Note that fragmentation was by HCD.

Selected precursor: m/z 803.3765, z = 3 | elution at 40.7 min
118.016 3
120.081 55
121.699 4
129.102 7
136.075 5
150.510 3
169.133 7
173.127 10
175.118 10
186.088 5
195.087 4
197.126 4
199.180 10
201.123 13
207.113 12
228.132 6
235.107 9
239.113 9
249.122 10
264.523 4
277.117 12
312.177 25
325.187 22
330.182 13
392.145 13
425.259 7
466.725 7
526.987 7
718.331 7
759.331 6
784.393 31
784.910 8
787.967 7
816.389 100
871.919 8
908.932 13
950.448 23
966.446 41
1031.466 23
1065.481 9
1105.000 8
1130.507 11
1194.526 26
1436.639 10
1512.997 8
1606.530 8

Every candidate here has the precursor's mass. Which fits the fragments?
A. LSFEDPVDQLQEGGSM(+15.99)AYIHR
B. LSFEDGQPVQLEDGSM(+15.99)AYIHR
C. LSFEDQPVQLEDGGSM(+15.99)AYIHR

B.

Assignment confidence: 0.99
What each peak is: 816.39 y14++; 120.08 Imm-F; 966.45 y17++; 784.39 y14-CH4SO++; 1194.53 y10; 312.18 y2; 950.45 y8; 325.19 int. QPV; 392.15 int. FED; 908.93 y16++; 330.18 y5++; 201.12 b2; 277.12 int. FE; 207.11 int. SF-CO; 175.12 y1; 249.12 int. FE-CO; 173.13 a2; 1065.48 y9; 235.11 int. SF; 871.92 y15-NH3++; 425.26 y3; 718.33 y12++; 466.73 y8-H2O++; 169.13 int. PV-CO; 759.33 b7-H2O; 228.13 int. VQ; 136.08 Imm-Y; 186.09 int. GQ; 197.13 int. PV